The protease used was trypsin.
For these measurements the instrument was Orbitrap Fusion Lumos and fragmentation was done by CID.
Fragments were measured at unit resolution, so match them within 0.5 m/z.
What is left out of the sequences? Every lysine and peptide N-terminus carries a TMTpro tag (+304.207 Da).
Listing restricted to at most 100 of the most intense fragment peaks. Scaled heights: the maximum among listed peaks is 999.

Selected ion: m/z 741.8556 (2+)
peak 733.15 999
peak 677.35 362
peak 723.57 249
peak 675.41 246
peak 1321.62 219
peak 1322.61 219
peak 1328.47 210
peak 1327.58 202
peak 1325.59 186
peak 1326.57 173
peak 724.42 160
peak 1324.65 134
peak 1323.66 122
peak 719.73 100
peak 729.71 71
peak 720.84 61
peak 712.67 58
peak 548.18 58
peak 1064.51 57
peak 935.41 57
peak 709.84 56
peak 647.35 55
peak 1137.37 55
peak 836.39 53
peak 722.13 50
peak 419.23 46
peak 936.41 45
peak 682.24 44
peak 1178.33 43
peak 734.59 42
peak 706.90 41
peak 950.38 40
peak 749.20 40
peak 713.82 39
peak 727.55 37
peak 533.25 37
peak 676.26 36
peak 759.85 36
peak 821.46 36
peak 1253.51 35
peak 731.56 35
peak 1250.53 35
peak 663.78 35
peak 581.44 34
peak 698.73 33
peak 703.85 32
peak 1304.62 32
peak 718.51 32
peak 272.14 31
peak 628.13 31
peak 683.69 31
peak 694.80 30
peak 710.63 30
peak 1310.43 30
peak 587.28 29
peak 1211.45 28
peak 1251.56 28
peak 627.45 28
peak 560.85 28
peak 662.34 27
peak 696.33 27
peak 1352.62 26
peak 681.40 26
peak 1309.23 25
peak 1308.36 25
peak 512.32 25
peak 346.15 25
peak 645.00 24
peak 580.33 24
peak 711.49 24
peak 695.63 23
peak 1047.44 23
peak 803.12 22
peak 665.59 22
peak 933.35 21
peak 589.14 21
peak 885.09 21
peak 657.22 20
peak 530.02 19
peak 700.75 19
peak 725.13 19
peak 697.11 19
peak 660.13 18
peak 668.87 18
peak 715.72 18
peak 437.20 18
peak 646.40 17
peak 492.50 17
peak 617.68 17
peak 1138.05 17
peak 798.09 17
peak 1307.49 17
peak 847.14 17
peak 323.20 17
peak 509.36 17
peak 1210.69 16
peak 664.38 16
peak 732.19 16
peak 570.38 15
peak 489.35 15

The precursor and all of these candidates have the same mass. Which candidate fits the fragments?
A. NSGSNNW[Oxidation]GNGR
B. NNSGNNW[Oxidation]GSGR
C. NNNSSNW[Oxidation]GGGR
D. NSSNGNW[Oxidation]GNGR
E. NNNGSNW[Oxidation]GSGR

The answer is C. b and y ions with a match: 8 for A, 7 for B, 16 for C, 9 for D and 8 for E.

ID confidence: 90%
Ion assignments:
y3-NH3: 272.14
y4: 346.15
b1: 419.23
b2: 533.25
y5: 548.18
b3: 647.35
y6: 662.34
precursor-H2O^2: 733.15
y7: 749.20
b5: 821.46
y8: 836.39
y9-NH3: 933.35
b6: 935.41
y9: 950.38
y10-NH3: 1047.44
y10: 1064.51
b7: 1137.37